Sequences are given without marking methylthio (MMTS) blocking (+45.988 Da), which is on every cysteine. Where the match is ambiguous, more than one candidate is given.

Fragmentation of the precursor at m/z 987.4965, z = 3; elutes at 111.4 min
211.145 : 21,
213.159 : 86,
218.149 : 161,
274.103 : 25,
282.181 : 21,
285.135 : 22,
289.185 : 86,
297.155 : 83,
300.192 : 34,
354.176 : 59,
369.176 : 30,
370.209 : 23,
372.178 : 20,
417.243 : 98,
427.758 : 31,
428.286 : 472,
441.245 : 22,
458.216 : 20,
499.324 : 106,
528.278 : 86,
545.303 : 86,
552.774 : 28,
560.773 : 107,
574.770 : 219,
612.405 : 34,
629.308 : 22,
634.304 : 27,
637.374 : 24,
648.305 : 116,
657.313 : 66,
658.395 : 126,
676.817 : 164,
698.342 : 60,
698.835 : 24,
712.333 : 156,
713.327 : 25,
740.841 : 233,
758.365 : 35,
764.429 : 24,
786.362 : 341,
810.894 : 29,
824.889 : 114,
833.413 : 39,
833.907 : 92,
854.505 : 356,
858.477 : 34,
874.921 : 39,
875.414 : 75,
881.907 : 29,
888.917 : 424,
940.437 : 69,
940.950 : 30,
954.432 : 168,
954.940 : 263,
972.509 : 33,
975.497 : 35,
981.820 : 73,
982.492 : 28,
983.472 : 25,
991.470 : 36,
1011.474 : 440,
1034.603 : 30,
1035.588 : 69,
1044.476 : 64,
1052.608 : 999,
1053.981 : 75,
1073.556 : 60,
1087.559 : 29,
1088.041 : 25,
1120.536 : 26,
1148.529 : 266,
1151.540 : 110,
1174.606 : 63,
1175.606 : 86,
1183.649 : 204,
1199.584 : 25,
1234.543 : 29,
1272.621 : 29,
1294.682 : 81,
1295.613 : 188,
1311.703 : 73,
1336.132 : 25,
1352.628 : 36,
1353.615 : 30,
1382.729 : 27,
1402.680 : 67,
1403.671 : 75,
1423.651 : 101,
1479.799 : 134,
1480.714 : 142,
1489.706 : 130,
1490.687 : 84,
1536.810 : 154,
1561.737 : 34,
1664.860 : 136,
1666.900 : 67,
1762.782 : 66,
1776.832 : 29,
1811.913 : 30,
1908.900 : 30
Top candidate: (carb)-SLEREEPQHFGAGPAQMPTPVLQQAAK
Confidence in the match: likely, 65%
Also possible: anything else (long shot, 35%)
Annotation: 218.149: y2, 289.185: y3, 297.155: internal PAQ, 354.176: internal GPAQ, 370.209: internal LQQ, 417.243: y4, 427.758: y8++, 441.245: internal LQQA, 528.278: y5-NH3, 545.303: y5, 658.395: y6, 854.505: y8, 954.940: b17++, 981.820: precursor-NH3+++, 1034.603: y10-H2O, 1035.588: y10-NH3, 1052.608: y10, 1053.981: b19++, 1087.559: y21++, 1183.649: y11, 1199.584: b22-H2O++, 1272.621: b23++, 1294.682: y12-NH3, 1311.703: y12, 1353.615: b11, 1382.729: y13, 1479.799: y14, 1536.810: y15, 1664.860: y17, 1811.913: y18

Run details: The origin of the sample is Saccharomyces cerevisiae. The sample: material: whole cell lysate, affinity pulldown eluate; medium: YPD; time: mid-exponential phase. The digesting enzyme was trypsin. What were the spectra measured on? Q Exactive.